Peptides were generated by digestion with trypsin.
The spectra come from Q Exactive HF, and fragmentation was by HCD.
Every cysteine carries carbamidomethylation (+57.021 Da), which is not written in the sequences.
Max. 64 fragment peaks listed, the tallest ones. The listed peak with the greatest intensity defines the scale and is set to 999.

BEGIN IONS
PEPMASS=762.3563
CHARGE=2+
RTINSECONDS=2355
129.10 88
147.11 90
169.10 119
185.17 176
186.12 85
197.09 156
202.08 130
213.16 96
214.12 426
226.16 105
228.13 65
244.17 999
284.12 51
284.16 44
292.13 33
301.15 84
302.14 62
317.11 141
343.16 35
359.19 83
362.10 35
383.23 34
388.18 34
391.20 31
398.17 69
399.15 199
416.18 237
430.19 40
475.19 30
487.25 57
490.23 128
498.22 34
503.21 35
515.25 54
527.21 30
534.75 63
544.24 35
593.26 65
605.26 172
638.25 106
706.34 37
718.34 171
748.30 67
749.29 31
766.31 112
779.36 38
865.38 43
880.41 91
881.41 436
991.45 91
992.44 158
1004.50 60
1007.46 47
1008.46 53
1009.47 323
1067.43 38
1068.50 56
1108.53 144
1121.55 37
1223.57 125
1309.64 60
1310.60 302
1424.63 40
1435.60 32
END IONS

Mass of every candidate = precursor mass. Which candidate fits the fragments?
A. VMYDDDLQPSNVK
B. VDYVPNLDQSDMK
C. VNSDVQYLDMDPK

Option C.

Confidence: 99%
Marked peaks: 129.10 is y1-H2O | 147.11 is y1 | 186.12 is a2 | 197.09 is b2-NH3 | 202.08 is NS internal | 214.12 is b2 | 226.16 is y2-H2O | 228.13 is VQ internal | 244.17 is y2 | 284.12 is b3-NH3 | 292.13 is QY internal | 301.15 is b3 | 302.14 is SDV internal | 317.11 is NSD internal | 343.16 is DVQ internal | 359.19 is y3 | 362.10 is DMD internal | 388.18 is a4 | 391.20 is VQY internal | 398.17 is b4-H2O | 399.15 is b4-NH3 | 416.18 is b4 | 430.19 is SDVQ internal | 475.19 is LDMD internal | 487.25 is a5 | 490.23 is y4 | 498.22 is b5-NH3 | 515.25 is b5 | 605.26 is y5 | 718.34 is y6 | 881.41 is y7 | 991.45 is y8-H2O | 992.44 is y8-NH3 | 1009.47 is y8 | 1108.53 is y9 | 1223.57 is y10 | 1310.60 is y11 | 1424.63 is y12